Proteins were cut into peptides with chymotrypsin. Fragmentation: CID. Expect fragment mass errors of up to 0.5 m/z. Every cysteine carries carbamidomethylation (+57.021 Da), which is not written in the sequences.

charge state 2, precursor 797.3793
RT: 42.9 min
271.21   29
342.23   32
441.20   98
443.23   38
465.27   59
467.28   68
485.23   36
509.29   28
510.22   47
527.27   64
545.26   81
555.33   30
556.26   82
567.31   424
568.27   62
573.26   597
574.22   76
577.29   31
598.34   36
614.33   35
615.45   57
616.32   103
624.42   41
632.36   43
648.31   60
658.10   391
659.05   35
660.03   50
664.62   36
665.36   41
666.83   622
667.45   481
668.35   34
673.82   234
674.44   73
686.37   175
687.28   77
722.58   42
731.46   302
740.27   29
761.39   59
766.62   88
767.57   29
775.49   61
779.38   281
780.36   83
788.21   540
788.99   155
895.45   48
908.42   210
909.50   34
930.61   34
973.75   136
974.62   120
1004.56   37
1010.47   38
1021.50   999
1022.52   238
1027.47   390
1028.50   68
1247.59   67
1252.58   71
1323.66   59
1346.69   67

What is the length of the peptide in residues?
Its length is 14 residues.

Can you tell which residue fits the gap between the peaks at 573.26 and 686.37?
Gap of 113.11 observed, consistent with residue mass 113.08 for leucine or isoleucine (L/I).

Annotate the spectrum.
573.26 y5, 686.37 y6, 1027.47 y9, 1252.58 y11, 1323.66 y12, 271.21 b2, 342.23 b3, 567.31 b5, 779.38 b7, 908.42 b8, 1021.50 b9, 1247.59 b11, 1346.69 b12, 673.82 b12^2, 555.33 y5-18, 556.26 y5-17, 1010.47 y9-17, 761.39 b7-18, 1004.56 b9-17, 731.46 b13^2 or y13-18^2, 788.21 precursor-18^2, 568.27 b5 isotope, 574.22 y5 isotope, 687.28 y6 isotope, 780.36 b7 isotope, 909.50 b8 isotope, 1022.52 b9 isotope, 1028.50 y9 isotope

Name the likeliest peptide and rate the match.
NRAPQPDELPEVDN - 99%

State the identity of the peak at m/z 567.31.
Identity of m/z 567.31: b5 - the first 5 residues (NRAPQ), charge 1+.

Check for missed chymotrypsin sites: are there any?
No missed sites.